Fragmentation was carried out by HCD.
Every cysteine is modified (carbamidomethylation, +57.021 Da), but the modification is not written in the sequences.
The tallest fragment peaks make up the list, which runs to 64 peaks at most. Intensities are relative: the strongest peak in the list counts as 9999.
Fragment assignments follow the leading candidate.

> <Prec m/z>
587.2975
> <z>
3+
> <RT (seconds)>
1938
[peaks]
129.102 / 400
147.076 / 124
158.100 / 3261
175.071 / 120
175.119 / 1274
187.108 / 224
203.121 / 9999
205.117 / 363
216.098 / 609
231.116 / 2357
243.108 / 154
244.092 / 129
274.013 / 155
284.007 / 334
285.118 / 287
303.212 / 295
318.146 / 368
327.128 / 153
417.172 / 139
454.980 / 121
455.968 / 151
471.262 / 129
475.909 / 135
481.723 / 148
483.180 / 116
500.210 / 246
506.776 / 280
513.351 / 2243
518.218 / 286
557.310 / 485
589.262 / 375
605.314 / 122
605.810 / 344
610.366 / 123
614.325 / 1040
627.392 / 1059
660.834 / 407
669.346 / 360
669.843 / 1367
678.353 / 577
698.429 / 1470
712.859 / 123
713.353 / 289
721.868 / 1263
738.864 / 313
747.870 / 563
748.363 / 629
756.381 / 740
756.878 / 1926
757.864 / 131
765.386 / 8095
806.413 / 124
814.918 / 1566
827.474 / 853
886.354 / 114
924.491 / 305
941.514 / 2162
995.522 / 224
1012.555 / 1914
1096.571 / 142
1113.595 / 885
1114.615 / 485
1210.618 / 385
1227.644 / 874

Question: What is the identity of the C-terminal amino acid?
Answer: R = arginine.

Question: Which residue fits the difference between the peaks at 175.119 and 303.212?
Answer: That is a gap of 128.093, so it matches lysine (K) (residue mass 128.095).

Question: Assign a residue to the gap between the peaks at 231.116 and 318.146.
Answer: Observed 87.030, residue mass 87.032, matched to serine (S).

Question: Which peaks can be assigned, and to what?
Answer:
mz,ion
175.119,y1 +R
303.212,y2 +K
513.351,y4 +PL
627.392,y5 +N
698.429,y6 +A
827.474,y7 +E
941.514,y8 +N
471.262,y8^2+
1012.555,y9 +A
506.776,y9^2+
1113.595,y10 +T
557.310,y10^2+
1227.644,y11 +N
614.325,y11^2+
678.353,y12^2+ +Q
721.868,y13^2+ +S
765.386,y14^2+ +S
814.918,y15^2+ +V
231.116,b2 +MV
318.146,b3 +S
610.366,y5-NH3
924.491,y8-NH3
995.522,y9-NH3
1096.571,y10-NH3
1210.618,y11-NH3
605.314,y11-H2O^2+
605.810,y11-NH3^2+
669.346,y12-H2O^2+
669.843,y12-NH3^2+
712.859,y13-H2O^2+
713.353,y13-NH3^2+
756.381,y14-H2O^2+
756.878,y14-NH3^2+
806.413,y15-NH3^2+
203.121,a2
147.076,internal-SS-CO
175.071,internal-SS
187.108,internal-VS
216.098,internal-SQ
243.108,internal-QN
244.092,internal-NE
417.172,internal-SSQN

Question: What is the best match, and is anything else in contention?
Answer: MVSSQNTANEANPLKR (prob. 99%)

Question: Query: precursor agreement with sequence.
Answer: The computed m/z is 587.2967; the error is therefore +1.4 ppm.